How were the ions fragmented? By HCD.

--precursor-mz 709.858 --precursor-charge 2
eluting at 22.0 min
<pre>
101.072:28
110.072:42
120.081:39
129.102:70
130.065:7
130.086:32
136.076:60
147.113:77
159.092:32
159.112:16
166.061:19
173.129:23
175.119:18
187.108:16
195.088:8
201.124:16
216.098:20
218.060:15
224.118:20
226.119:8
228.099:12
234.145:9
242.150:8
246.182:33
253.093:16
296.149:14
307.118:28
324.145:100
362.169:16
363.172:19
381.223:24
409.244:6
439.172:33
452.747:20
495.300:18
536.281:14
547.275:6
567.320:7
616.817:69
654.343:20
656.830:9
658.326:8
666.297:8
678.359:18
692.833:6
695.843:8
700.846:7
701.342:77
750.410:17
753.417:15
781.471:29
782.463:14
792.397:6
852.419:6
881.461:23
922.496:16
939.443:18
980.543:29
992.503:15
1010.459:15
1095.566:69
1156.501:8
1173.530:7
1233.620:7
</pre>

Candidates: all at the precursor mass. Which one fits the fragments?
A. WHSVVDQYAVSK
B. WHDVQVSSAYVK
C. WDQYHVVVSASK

Final answer: B, WHDVQVSSAYVK. Matches (b and y ions) = 6 for A, 16 for B and 3 for C.

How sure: 99%
Fragment matches:
y1	147.113
y2	246.182
y3	409.244
y5	567.320
y6	654.343
y7	753.417
y8	881.461
y9	980.543
y10	1095.566
y11 2+	616.817
b2	324.145
b3	439.172
b5	666.297
b8	939.443
b9	1010.459
b10	1173.530
y1-H2O	129.102
y1-NH3	130.086
b10-NH3	1156.501
a2	296.149
p-H2O 2+	700.846
p-NH3 2+	701.342
int. VS-CO	159.112
int. VS	187.108
int. HD	253.093
imm Q	101.072
imm H	110.072
imm Y	136.076
imm W	159.092